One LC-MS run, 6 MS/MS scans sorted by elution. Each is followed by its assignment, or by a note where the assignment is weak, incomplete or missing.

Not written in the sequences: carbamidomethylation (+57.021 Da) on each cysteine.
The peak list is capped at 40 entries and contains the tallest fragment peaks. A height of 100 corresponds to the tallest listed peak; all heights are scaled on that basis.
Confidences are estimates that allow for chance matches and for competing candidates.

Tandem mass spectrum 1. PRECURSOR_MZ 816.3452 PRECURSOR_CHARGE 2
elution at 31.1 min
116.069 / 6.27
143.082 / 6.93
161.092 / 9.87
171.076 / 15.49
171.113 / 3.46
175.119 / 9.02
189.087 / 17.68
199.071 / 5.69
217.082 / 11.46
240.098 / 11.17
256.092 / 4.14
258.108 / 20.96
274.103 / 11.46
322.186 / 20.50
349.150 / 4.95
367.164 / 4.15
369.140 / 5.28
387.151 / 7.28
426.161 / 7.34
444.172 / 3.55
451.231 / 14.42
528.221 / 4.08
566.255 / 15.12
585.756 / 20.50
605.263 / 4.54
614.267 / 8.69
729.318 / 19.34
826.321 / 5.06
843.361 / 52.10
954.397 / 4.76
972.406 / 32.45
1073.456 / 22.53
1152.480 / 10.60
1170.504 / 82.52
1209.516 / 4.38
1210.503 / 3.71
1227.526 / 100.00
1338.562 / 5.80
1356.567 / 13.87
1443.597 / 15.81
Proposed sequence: no reliable match

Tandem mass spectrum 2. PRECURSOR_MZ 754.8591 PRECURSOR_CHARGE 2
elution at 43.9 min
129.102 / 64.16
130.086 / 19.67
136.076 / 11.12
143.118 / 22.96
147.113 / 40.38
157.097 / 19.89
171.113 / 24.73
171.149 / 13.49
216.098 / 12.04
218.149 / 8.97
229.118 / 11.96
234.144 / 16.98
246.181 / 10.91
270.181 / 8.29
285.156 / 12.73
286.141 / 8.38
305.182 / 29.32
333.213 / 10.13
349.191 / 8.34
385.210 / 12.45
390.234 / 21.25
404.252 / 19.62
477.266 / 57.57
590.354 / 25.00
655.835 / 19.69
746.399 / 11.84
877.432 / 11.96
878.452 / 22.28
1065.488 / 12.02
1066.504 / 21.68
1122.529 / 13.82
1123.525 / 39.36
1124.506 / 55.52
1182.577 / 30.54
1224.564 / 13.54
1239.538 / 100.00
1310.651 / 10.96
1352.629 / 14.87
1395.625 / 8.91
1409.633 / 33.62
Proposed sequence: no reliable match
A peptide near this m/z would explain some peaks: IGNTGGMMDNIVASK (2+), giving 147.113 [y1], 171.113 [b2], 234.144 [y2], 285.156 [b3], 305.182 [y3], 404.252 [y4], 746.399 [y7], 1122.529 [y11]

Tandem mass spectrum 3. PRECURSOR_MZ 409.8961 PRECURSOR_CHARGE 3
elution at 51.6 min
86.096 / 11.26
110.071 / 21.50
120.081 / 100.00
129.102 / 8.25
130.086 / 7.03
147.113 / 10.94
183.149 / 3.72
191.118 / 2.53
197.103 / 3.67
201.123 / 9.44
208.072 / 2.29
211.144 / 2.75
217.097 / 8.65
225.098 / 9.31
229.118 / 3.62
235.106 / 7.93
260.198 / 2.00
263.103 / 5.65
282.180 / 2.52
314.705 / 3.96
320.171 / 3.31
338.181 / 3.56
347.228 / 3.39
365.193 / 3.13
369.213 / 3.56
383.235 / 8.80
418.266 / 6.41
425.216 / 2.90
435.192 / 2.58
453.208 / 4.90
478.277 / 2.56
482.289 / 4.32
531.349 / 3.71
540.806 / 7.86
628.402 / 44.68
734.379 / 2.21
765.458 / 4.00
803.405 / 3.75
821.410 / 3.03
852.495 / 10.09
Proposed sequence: unknown

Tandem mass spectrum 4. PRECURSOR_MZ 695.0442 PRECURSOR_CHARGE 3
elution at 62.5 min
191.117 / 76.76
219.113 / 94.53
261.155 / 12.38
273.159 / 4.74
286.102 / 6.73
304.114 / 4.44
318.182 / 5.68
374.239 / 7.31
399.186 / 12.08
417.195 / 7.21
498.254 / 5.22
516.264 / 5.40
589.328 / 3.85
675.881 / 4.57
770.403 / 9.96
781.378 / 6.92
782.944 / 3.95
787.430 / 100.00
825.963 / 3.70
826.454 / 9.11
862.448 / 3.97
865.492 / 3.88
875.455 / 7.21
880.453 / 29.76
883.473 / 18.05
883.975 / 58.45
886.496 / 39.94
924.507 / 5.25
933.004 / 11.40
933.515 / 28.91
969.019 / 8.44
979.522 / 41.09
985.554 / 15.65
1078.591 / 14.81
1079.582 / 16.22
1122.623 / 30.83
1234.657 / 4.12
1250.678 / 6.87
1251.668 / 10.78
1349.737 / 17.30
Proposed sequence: no confident match

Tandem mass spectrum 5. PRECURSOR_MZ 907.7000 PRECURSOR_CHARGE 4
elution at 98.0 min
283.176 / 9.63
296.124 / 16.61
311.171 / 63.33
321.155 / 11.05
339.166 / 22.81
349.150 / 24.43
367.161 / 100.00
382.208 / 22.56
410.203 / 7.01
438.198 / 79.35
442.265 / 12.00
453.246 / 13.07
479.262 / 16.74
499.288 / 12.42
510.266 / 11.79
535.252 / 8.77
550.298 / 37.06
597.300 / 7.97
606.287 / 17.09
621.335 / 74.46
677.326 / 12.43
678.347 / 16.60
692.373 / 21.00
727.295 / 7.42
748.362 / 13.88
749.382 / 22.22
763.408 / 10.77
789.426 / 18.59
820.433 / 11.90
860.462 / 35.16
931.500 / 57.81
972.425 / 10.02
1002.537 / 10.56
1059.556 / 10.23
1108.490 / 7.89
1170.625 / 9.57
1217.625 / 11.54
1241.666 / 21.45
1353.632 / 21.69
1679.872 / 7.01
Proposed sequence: unknown

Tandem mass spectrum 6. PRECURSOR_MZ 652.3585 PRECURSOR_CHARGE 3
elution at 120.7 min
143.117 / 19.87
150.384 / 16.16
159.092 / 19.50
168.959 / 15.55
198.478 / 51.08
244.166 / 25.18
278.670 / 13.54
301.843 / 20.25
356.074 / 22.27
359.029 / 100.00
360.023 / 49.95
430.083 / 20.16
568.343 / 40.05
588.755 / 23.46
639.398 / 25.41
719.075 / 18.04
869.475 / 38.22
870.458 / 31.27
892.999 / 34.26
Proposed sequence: unidentified

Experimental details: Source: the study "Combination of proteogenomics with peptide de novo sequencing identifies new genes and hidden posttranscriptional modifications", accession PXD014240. In terms of species, the sample is from Sordaria macrospora. Experimental condition: strain: R19027 (wild type); genotype: wild type; genome: PRJNA391581; material: mycelium; time: 7 days; medium: BMM liquid medium; method: trypsin digestion, pH 8. Enzymatic digestion was performed using trypsin.